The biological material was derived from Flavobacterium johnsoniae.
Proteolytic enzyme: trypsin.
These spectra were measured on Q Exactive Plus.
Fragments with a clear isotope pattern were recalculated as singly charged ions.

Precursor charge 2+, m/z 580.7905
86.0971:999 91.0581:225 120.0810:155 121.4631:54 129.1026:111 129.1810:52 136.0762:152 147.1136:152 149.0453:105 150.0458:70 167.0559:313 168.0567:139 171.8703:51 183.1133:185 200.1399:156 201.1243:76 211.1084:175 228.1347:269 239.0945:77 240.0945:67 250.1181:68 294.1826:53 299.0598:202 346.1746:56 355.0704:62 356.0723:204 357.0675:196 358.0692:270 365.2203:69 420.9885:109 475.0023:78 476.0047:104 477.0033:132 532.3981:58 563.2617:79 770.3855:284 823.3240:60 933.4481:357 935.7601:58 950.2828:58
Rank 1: LNYGNSFAFK
How sure: 0.99
Chemical formula: C55H77N13O15
Precursor error: +0.2 ppm
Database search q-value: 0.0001
Stretches of unproven order: L1-N2, G4-F7
Peak labels:
* 86.0971 = imm L/I
* 120.0810 = imm F
* 129.1026 = y1-H2O
* 136.0762 = imm Y
* 147.1136 = y1
* 200.1399 = a2
* 211.1084 = b2-NH3
* 228.1347 = b2
* 294.1826 = y2
* 365.2203 = y3
* 770.3855 = y7
* 933.4481 = y8